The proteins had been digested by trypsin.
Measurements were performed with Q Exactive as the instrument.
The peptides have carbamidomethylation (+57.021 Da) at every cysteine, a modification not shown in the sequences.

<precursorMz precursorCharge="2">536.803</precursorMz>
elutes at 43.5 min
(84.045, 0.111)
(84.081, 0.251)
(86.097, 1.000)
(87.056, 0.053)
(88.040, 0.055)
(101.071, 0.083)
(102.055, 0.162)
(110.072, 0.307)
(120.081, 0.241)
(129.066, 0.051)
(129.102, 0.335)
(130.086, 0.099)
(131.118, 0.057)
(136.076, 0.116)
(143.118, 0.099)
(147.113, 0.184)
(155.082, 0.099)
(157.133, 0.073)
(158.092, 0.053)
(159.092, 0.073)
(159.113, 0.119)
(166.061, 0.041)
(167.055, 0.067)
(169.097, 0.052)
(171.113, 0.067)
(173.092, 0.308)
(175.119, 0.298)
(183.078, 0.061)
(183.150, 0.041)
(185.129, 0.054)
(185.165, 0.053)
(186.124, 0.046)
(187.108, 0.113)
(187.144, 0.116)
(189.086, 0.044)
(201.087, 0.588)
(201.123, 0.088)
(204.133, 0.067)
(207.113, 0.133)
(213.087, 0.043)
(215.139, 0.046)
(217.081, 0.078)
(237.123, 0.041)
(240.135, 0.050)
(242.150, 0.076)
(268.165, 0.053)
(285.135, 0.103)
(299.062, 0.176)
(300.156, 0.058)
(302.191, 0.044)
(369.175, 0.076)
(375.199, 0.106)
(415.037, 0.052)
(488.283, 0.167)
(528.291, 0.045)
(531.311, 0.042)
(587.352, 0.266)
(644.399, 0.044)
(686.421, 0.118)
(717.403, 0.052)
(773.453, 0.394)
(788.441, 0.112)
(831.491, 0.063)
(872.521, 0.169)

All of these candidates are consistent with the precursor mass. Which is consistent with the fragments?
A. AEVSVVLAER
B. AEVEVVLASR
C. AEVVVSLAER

A = AEVSVVLAER.

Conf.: firm
Fragment ions:
84.045,imm(E-H2O)
86.097,imm(L/I)
102.055,imm(E)
157.133,internal LA-CO
158.092,y1-NH3
159.113,internal VS-CO
169.097,internal VS-H2O
173.092,a2
175.119,y1
183.078,b2-H2O
185.129,internal LA
187.108,internal VS
201.087,b2
300.156,b3
369.175,b4-H2O
375.199,y3
488.283,y4
528.291,precursor-NH3^2
587.352,y5
686.421,y6
773.453,y7
872.521,y8